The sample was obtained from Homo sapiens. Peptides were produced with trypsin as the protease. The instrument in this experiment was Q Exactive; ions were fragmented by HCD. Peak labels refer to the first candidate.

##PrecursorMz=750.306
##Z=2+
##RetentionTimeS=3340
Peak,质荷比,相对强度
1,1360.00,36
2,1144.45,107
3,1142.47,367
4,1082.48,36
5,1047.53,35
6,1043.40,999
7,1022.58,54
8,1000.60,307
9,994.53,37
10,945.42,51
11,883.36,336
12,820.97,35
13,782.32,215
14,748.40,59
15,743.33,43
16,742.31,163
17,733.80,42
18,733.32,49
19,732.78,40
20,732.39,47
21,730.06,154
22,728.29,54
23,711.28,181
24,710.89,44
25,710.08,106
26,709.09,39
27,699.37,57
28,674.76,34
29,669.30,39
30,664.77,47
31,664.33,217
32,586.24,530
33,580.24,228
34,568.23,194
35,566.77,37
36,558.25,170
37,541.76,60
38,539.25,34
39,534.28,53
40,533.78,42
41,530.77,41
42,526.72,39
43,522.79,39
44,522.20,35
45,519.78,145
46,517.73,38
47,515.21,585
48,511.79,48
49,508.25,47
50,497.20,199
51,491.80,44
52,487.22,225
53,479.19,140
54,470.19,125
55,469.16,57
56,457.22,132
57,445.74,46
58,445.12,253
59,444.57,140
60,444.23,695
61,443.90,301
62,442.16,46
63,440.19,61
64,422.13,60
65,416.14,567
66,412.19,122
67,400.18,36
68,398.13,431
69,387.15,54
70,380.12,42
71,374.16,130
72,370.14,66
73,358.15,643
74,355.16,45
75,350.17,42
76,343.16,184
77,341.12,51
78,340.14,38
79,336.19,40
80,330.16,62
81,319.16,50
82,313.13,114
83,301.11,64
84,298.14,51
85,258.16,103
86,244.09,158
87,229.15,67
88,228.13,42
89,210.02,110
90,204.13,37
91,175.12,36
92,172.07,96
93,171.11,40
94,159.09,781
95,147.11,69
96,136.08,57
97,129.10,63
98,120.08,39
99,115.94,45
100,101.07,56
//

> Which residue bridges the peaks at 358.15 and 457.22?
The two peaks differ by 99.07; this matches valine (V), residue mass 99.07.

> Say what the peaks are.
129.10 [y1-H2O], 147.11 [y1], 159.09 [immonium W], 172.07 [b2], 204.13 [y2], 319.16 [y3], 330.16 [a3], 340.14 [b3-H2O], 341.12 [b3-NH3], 358.15 [b3], 440.19 [b4-NH3], 457.22 [b4], 479.19 [y4], 522.20 [y9(2+)], 580.24 [y5], 664.77 [y11(2+)], 711.28 [y6], 782.32 [y7], 883.36 [y8], 1043.40 [y9], 1142.47 [y10]

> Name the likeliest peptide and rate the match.
GNWVC(+57.02)TAMTC(+57.02)DGK (near certain)

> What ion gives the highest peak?
The signal at m/z 1043.40 corresponds to y9, namely the last 9 residues (CTAMTCDGK), charge 1+.